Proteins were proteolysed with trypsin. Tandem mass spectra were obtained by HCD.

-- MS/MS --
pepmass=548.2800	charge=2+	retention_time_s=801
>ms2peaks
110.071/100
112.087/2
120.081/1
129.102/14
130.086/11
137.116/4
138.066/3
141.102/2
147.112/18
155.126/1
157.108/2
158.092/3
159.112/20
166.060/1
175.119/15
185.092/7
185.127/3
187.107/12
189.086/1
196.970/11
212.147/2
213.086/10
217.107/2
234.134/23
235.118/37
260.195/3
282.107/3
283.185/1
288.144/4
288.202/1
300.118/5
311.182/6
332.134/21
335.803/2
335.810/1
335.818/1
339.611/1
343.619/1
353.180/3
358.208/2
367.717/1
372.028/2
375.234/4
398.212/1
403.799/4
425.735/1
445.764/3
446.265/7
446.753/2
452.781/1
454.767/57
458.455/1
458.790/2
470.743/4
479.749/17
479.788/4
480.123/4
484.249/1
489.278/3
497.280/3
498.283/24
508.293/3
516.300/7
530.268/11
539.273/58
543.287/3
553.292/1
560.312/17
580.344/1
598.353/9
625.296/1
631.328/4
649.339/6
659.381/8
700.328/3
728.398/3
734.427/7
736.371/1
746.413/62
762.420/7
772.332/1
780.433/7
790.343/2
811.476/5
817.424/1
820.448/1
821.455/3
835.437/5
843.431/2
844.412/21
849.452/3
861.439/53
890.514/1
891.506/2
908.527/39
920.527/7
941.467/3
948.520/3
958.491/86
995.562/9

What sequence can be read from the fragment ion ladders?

With a charge of 2+, the precursor at m/z 548.2800 amounts to 1094.545 Da as a neutral molecule.

y series, C-terminal residue first, counted from water plus a proton (19.018):
y1 175.119: +156.101 = R
y2 288.202: +113.083 = L/I
y3 375.234: +87.032 = S
y5 560.312: +185.078 = a gap, perhaps A + N, or G + Q
y6 659.381: +99.069 = V
y7 746.413: +87.032 = S
y8 861.439: +115.026 = D
y9 958.491: +97.052 = P
Delta (MH+ - last y): 137.06 = H

Reading, N- to C-terminus: HPDSV{185.078}SLR (unresolved stretches are given as masses). Read L as L or I.

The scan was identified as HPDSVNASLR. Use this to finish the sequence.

185.078 = NA (calculated 185.080)
Whole peptide: calculated 1094.547 Da, measured 1094.545.

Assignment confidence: high, 99%
Annotation:
110.071  imm H
112.087  imm R-NH3
157.108  y1-H2O
158.092  y1-NH3
159.112  internal SV-CO
175.119  y1
185.092  internal PD-CO
187.107  internal SV
213.086  internal PD
217.107  b2-H2O
235.118  b2
282.107  internal PDS-H2O
288.202  y2
300.118  internal PDS
332.134  b3-H2O
358.208  y3-NH3
375.234  y3
470.743  y9-H2O++
479.749  y9++
539.273  prec-H2O++
543.287  y5-NH3
560.312  y5
659.381  y6
728.398  y7-H2O
746.413  y7
790.343  b8-H2O
843.431  y8-H2O
844.412  y8-NH3
861.439  y8
941.467  y9-NH3
958.491  y9